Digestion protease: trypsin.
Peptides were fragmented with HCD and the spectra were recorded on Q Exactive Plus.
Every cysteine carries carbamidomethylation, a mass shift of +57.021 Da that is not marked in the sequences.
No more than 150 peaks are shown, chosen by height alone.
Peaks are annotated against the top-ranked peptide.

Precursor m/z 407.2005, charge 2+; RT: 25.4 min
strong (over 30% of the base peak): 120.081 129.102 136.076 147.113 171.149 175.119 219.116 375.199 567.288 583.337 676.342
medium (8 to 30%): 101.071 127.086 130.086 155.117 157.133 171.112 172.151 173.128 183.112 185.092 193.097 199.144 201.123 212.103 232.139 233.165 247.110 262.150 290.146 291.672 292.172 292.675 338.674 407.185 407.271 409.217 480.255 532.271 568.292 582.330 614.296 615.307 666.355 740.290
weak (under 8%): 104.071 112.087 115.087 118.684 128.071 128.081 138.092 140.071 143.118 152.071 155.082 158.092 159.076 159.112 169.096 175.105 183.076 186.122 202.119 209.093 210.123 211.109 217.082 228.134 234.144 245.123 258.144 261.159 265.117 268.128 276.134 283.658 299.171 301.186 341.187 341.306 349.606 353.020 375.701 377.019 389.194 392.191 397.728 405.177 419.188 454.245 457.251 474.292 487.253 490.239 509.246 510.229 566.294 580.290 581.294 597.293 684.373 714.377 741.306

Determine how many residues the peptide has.
7 amino acid residues.

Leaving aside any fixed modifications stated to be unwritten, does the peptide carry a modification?
Yes, the peptide has oxidation on M1.

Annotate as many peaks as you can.
175.119 → y1
262.150 → y2
409.217 → y3
480.255 → y4
567.288 → y5
666.355 → y6
247.110 → b2
405.177 → b4
158.092 → y1-NH3
245.123 → y2-NH3
392.191 → y3-NH3
183.112 → b2-CH4SO
219.116 → a2
375.199 → parent-CH4SO^2+
258.144 → internal VSA
112.087 → R-NH3 immonium
120.081 → F immonium
375.701 → parent-CH4SO^2+ isotope
568.292 → y5 isotope

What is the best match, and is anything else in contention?
M[Oxidation]VSAFSR (confidence 99%)

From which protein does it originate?
Peptidase M1 leukotriene A4 hydrolase/aminopeptidase C-terminal domain-containing protein (AXG93_3102s1340, A0A176W8A8), residues 988 to 994.

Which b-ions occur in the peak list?
b2 and b4.

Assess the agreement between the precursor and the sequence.
The calculated m/z is 407.1998, so the error is +1.7 ppm.